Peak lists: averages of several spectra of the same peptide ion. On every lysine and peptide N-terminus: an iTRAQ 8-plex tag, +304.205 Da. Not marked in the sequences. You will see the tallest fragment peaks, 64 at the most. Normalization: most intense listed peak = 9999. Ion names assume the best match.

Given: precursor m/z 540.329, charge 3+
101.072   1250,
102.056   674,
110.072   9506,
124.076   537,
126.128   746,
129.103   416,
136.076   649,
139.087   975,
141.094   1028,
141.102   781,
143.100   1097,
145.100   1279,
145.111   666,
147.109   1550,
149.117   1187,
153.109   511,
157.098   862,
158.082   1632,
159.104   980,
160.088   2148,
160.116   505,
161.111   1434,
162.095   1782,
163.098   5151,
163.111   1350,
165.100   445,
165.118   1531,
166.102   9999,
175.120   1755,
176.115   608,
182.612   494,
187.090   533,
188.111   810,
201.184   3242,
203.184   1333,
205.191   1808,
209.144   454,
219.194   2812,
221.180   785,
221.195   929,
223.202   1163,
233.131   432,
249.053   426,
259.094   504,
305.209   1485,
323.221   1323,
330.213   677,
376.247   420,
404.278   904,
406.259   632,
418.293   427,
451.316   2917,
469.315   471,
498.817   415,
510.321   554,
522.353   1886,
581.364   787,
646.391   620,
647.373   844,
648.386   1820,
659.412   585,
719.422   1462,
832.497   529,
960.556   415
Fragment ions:
451.316	y1 +K
522.353	y2 +A
659.412	y3 +H
330.213	y3 2+
406.259	b1 +T
648.386	b3 +IE
719.422	b4 +A
832.497	b5 +I
960.556	b6 +Q
101.072	Imm-Q
102.056	Imm-E
110.072	Imm-H
305.209	cleaved tag
Peptide matches:
  TIEAIQHAK (99%)
Modifications: only the fixed ones
Chemical formula: C58[13C]14H123N19[15N]2O20
Theoretical neutral mass: 1617.9664 Da
Matched intensity: 27%
Source protein: Translation initiation factor IF-2 (infB, P0A705)
Protein positions: 479-487
Species: Escherichia coli
Order taken from the database: I2-E3

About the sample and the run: organism=Escherichia coli. Fragmentation by HCD.